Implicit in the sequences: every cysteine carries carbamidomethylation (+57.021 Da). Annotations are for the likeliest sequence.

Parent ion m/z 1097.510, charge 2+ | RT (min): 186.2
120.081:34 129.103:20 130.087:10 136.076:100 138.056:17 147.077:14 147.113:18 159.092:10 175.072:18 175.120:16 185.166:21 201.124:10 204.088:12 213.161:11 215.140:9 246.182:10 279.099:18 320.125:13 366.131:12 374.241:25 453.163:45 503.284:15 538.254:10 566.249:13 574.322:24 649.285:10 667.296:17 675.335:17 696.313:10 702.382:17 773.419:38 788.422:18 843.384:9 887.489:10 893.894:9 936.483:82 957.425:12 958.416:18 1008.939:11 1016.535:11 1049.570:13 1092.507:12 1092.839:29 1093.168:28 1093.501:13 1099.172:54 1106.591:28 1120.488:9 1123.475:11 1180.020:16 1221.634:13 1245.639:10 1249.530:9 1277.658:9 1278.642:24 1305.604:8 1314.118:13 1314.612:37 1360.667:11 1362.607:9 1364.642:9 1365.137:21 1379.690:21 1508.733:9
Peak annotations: y1 175.120, y5 675.335, y6 788.422, y7 887.489, y8 1016.535, y10 1245.639, y11 1360.667, b2 213.161, a2 185.166, immonium F 120.081
Call: IVDDFDEDTQEVIEEIER, 0.90
Modified residues: none
Formula: C93H144N22O39
Calculated mass: 2192.9961 Da
Backbone bonds with an ion: 8 of 17
Neutral mass: 2193.005 Da

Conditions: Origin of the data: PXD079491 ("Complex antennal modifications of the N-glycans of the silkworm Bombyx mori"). Sample source (organism): Bombyx mori. The study characterises the N-glycome and N-glycoproteome of the silkworm Bombyx mori larvae and pupae, including virus-susceptible and virus-resistant strains, and finds glucuronylated and phosphorylcholine-modified glycans. The deposited run is a HILIC-enriched tryptic glycopeptide sample used to identify which proteins carry these glycans. Cleaved with trypsin. Instrument = Q Exactive HF; fragmentation = HCD.